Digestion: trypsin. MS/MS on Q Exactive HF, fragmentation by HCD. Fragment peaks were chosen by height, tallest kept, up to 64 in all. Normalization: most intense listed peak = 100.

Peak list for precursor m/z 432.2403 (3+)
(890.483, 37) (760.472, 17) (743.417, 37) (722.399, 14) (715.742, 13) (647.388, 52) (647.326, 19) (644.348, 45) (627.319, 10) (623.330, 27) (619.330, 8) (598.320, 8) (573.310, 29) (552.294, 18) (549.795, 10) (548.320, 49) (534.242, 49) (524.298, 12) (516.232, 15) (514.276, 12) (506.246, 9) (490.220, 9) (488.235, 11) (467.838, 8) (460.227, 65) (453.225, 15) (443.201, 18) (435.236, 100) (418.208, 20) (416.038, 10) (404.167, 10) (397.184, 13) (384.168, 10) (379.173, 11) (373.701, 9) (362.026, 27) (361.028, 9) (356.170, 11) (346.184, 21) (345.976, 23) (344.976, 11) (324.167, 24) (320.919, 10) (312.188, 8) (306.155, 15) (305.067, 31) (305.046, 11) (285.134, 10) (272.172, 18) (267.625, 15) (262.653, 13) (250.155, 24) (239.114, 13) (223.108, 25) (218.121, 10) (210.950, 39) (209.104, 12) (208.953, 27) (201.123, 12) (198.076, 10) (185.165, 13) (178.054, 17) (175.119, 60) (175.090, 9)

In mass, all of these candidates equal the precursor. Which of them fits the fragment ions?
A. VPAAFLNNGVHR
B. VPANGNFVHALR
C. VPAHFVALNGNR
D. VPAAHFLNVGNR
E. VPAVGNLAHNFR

Candidate C: VPAHFVALNGNR.

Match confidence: 99%
Peak assignments:
mz,ion
175.119,y1
346.184,y3
460.227,y4
573.310,y5
644.348,y6
743.417,y7
890.483,y8
514.276,y9++
549.795,y10++
598.320,y11++
552.294,b5
722.399,b7
443.201,y4-NH3
627.319,y6-NH3
250.155,b3-H2O
524.298,a5
306.155,internal PAH
356.170,internal AHF
453.225,internal PAHF
623.330,internal PAHFVA